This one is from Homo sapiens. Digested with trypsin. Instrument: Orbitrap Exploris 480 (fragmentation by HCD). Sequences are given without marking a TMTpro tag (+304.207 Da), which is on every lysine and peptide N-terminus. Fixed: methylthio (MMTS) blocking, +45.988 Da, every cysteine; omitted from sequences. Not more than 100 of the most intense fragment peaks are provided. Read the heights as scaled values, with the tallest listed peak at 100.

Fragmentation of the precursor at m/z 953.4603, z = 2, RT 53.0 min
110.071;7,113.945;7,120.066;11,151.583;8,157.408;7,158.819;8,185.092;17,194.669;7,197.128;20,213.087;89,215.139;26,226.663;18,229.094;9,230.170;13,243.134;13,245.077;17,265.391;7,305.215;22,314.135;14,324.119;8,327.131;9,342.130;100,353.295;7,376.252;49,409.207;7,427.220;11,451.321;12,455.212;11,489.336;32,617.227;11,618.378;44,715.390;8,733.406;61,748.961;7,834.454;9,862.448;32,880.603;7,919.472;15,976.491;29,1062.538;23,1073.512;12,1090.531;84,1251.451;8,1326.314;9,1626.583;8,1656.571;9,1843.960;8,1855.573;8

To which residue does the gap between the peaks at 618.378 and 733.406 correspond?
For a gap of 115.028, the match is aspartate (D), with residue mass 115.027.

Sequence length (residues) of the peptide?
Residues: 15.

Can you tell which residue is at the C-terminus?
It is threonine (T).

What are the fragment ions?
mz,ion
120.07,y1 +T
376.25,b1 +A
489.34,b2 +I
618.38,b3 +E
733.41,b4 +D
862.45,b5 +E
919.47,b6 +G
976.49,b7 +G
1090.53,b8 +N
215.14,y2-H2O
715.39,b4-H2O
1073.51,b8-NH3
834.45,a5
1062.54,a8
185.09,int(PD-CO)
213.09,int(PD)
229.09,int(GGN)
243.13,int(IE)
245.08,int(ED)
324.12,int(PDE-H2O)
327.13,int(NPD)
342.13,int(PDE)
455.21,int(PDEI)
305.22,cleaved tag

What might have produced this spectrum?
AIEDEGGNPDEIEIT
Posterior probability: 0.99

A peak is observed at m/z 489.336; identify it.
At m/z 489.336: b2, corresponding to the first 2 residues (AI), charge 1+.

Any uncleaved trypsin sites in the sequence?
Missed cleavages: none.

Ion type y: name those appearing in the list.
y1.

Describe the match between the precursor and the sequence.
Calculation gives m/z 953.4661, hence an error of -6.0 ppm.